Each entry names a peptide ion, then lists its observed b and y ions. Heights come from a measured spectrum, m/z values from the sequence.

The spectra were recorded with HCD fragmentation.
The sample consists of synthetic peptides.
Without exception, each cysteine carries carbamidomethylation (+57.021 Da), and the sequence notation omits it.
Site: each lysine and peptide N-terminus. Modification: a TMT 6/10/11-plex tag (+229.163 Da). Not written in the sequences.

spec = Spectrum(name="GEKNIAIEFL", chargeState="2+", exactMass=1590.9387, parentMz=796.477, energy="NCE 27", mz_values=np.array([132.10, 279.17, 408.21, 416.23, 500.81, 536.33, 592.87, 657.40, 730.93, 773.49, 1071.66, 1184.74, 1313.78]), intensity_values=np.array([2, 6, 2, 2, 11, 28, 55, 100, 58, 1, 2, 2, 1]), label=["y1", "y2", "y3", "b2", "b5++", "b6++", "b7++", "b8++", "b9++", "b3", "b6", "b7", "b8"])

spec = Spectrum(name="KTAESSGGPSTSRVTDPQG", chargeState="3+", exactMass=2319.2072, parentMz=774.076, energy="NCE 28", mz_values=np.array([301.15, 380.26, 444.78, 488.30, 531.81, 560.32, 572.78, 588.83, 680.88, 731.40, 1010.54]), intensity_values=np.array([100, 9, 36, 18, 27, 18, 18, 45, 9, 9, 100]), label=["y3", "b3++", "b4++", "b5++", "b6++", "b7++", "y11++", "b8++", "b10++", "b11++", "b16++"])

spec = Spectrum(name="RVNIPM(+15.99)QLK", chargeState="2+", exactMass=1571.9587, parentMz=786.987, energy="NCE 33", mz_values=np.array([376.28, 386.27, 485.34, 489.36, 542.81, 599.38, 617.42, 712.47, 764.45, 861.51, 974.59, 1084.61, 1088.63, 1187.70, 1197.70]), intensity_values=np.array([50, 25, 6, 13, 4, 14, 10, 100, 7, 22, 3, 2, 3, 5, 6]), label=["y1", "b1", "b2", "y2", "b7++", "b3", "y3", "b4", "y4", "y5", "y6", "b7", "y7", "y8", "b8"])

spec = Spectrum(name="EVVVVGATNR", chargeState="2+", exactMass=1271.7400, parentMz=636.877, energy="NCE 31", mz_values=np.array([175.12, 289.16, 359.21, 390.21, 458.28, 461.25, 518.27, 557.35, 617.34, 656.42, 716.40, 755.49, 812.51, 815.47, 883.55, 914.54, 984.59, 1098.64]), intensity_values=np.array([42, 5, 85, 4, 64, 5, 28, 78, 36, 100, 47, 54, 36, 57, 30, 64, 13, 15]), label=["y1", "y2", "b1", "y3", "b2", "y4", "y5", "b3", "y6", "b4", "y7", "b5", "b6", "y8", "b7", "y9", "b8", "b9"])

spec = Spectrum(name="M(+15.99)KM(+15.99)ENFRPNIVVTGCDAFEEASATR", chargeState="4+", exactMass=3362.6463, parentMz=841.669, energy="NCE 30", mz_values=np.array([175.12, 276.17, 347.20, 434.24, 455.72, 476.59, 505.27, 584.65, 617.67, 628.76, 634.32, 650.70, 684.38, 703.38, 707.80, 756.73, 763.36, 795.07, 818.75, 867.77, 910.43, 910.79, 926.00, 953.80, 975.54, 981.46, 1026.06, 1054.57, 1096.49, 1192.10, 1227.62, 1256.52, 1313.54, 1414.59]), intensity_values=np.array([15, 5, 12, 30, 12, 5, 45, 5, 18, 5, 70, 40, 18, 5, 8, 12, 100, 85, 67, 18, 88, 30, 18, 20, 40, 45, 10, 10, 35, 18, 25, 15, 22, 25]), label=["y1", "y2", "y3", "y4", "y8++", "b7+++", "y5", "b10+++", "b11+++", "y11++", "y6", "b12+++", "b13+++", "b14+++", "y13++", "b15+++", "y7", "b16+++", "b17+++", "b18+++", "y8", "b19+++", "b11++", "b20+++", "b12++", "y9", "b13++", "b14++", "y10", "b16++", "b17++", "y11", "y12", "y13"])

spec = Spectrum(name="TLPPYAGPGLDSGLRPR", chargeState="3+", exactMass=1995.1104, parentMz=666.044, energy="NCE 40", mz_values=np.array([175.12, 271.18, 272.17, 299.69, 331.22, 343.21, 400.72, 428.27, 444.30, 457.26, 485.78, 534.30, 541.36, 562.81, 598.33, 679.86, 685.41, 728.39, 776.92, 800.44, 801.47, 833.46, 872.51, 911.51, 913.52, 929.53, 970.54, 1067.60, 1083.60, 1124.62, 1195.65, 1196.69, 1358.72, 1455.77]), intensity_values=np.array([14, 29, 13, 1, 32, 36, 2, 1, 100, 1, 2, 12, 6, 10, 4, 2, 18, 9, 15, 7, 15, 2, 8, 6, 2, 10, 5, 5, 2, 5, 4, 2, 1, 2]), label=["y1", "y4++", "y2", "y5++", "b1", "y6++", "y7++", "y3", "b2", "y8++", "y9++", "y10++", "y4", "y11++", "y12++", "y13++", "y6", "y14++", "y15++", "y7", "b5", "y16++", "b6", "b16++", "y8", "b7", "y9", "y10", "b9", "y11", "y12", "b10", "y13", "y14"])

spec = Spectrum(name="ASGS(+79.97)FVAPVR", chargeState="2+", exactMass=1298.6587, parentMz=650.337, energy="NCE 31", mz_values=np.array([175.12, 301.21, 371.24, 388.24, 442.28, 445.26, 541.35, 688.41, 858.40, 929.43]), intensity_values=np.array([100, 33, 39, 9, 37, 9, 8, 19, 8, 8]), label=["y1", "b1", "y3", "b2", "y4", "b3", "y5", "y6", "b6", "b7"])

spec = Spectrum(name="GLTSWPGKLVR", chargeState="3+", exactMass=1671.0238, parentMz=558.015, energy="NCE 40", mz_values=np.array([175.12, 274.19, 287.19, 372.77, 387.27, 400.28, 401.28, 449.81, 501.32, 542.85, 586.36, 588.36, 636.88, 643.39, 693.43, 699.93, 749.46, 774.43, 801.55, 898.60, 928.51, 1084.68, 1171.71, 1272.76, 1285.77]), intensity_values=np.array([100, 8, 23, 2, 6, 26, 5, 42, 33, 11, 10, 70, 13, 27, 6, 20, 21, 18, 5, 30, 2, 4, 4, 2, 2]), label=["y1", "y2", "b1", "y4++", "y3", "b2", "y5++", "y6++", "b3", "y7++", "y8++", "b4", "y9++", "b8++", "y10++", "b9++", "b10++", "b5", "y5", "y6", "b7", "y7", "y8", "y9", "b8"])

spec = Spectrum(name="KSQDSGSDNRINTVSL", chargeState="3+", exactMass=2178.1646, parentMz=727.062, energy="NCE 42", mz_values=np.array([132.10, 219.13, 294.22, 337.73, 401.76, 459.28, 502.79, 531.30, 574.82, 587.43, 632.33, 674.46, 689.35, 767.40, 802.52, 880.97, 916.52, 917.55, 931.49, 1175.60, 1262.63, 1263.66, 1377.66, 1592.75]), intensity_values=np.array([16, 24, 11, 9, 19, 100, 12, 17, 16, 10, 59, 2, 27, 4, 3, 2, 34, 26, 2, 3, 14, 12, 3, 2]), label=["y1", "y2", "b1++", "b2++", "b3++", "b4++", "b5++", "b6++", "b7++", "b1", "b8++", "b2", "b9++", "b10++", "b3", "b12++", "y8", "b4", "b13++", "y11", "y12", "b8", "y13", "y15"])